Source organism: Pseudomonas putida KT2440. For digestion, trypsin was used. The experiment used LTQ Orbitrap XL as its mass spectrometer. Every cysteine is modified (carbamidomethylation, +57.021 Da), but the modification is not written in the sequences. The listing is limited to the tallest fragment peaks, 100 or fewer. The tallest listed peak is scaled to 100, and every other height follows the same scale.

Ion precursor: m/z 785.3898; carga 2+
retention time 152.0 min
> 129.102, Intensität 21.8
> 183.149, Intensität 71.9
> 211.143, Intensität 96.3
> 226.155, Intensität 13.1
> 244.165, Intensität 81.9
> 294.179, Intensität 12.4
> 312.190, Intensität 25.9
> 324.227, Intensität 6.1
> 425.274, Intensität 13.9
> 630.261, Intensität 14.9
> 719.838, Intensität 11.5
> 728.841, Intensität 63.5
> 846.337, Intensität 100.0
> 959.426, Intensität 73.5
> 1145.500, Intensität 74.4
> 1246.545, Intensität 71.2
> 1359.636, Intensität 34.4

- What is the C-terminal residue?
  K, that is, lysine.

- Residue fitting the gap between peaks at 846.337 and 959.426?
  The interval measures 113.089 and matches leucine or isoleucine (L/I), residue mass 113.084.

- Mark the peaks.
  129.102 y1-H2O | 183.149 a2 | 211.143 b2 | 294.179 PLT-H2O internal | 312.190 PLT internal | 324.227 b3 | 425.274 b4 | 630.261 y5 | 719.838 y12-H2O++ | 728.841 y12++ | 846.337 y7 | 959.426 y8 | 1145.500 y9 | 1246.545 y10 | 1359.636 y11

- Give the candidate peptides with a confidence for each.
  LPLTWLSEGCHEK
How sure: 0.99
Alternatives: -

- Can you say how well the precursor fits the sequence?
  We calculate m/z 785.3901, so the error is -0.4 ppm.

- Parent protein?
  4-hydroxy-tetrahydrodipicolinate synthase (dapA, Q88NH2), residues 271 to 283.